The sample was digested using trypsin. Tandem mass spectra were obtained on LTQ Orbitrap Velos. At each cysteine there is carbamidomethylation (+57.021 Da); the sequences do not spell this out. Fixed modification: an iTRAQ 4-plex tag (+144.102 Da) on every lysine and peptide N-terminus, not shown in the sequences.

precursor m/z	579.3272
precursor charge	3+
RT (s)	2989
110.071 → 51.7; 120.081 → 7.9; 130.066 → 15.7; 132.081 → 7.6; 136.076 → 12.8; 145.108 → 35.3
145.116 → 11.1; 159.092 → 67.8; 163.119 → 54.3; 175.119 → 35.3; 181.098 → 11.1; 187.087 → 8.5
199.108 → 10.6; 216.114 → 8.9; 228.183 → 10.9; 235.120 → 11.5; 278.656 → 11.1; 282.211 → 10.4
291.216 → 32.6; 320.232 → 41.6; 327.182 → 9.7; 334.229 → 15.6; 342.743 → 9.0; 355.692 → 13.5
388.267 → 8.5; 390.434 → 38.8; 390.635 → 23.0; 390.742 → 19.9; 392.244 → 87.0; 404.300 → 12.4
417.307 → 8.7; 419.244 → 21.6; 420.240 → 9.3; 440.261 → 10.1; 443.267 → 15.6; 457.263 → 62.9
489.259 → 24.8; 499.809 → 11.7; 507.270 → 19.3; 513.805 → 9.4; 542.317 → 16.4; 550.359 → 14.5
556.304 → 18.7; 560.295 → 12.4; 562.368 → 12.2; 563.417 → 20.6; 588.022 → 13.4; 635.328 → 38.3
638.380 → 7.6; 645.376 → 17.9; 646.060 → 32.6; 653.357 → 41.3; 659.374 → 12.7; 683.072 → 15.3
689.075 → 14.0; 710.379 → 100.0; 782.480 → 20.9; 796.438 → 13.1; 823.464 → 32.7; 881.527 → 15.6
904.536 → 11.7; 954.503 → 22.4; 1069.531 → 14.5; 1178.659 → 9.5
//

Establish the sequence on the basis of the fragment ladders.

The uncharged mass of the precursor at m/z 579.3272 (3+) is 1734.960 Da.

The y series goes from the C-terminus, and its starting value is water plus a proton (19.018):
y1 175.119: +156.101 = R
y3 419.244: +244.125 = possibly F + P, or L/I + M
y4 556.304: +137.060 = H
y5 653.357: +97.053 = P
y6 710.379: +57.022 = G
y7 823.464: +113.085 = L/I
y8 954.503: +131.039 = M
y9 1069.531: +115.028 = D
Remainder from the last y ion to MH+: 666.44 = residues not identified by this step

The b-ion series, read from the N-terminus, with a start of 1.007 (one proton):
b1 417.307: +416.300 = K(+144.10) with the terminal +144.10
b(n) 782.480: +365.173 = residues not identified by this step

b 417.307 plus y 1069.531 differs from the neutral mass plus two protons by 250.14 = possibly H + L/I

The steps fix K[250.14]DMLGPH[244.125]R, where a mass stands for residues that they leave open. I and L are not distinguished.

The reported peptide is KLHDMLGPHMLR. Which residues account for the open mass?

- LH: calculated 250.143, observed 250.14
- ML: calculated 244.125, observed 244.125
Peptide mass: 1734.963 Da (calculated).

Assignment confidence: very high, 99%
Fragment annotation: y6 710.379 | b5(2+) 457.263 | immonium H 110.071 | y5 653.357 | cleaved tag 145.108 | y1 175.119 | y7 823.464 | y8 954.503 | y3 419.244 | b4 782.480 | y4 556.304 | b7(2+) 542.317 | b3(2+) 334.229 | y9 1069.531 | y6(2+) 355.692 | b9(2+) 659.374 | y4(2+) 278.656 | y5(2+) 327.182 | b6(2+) 513.805 | y3 iso1 420.240 | b1 417.307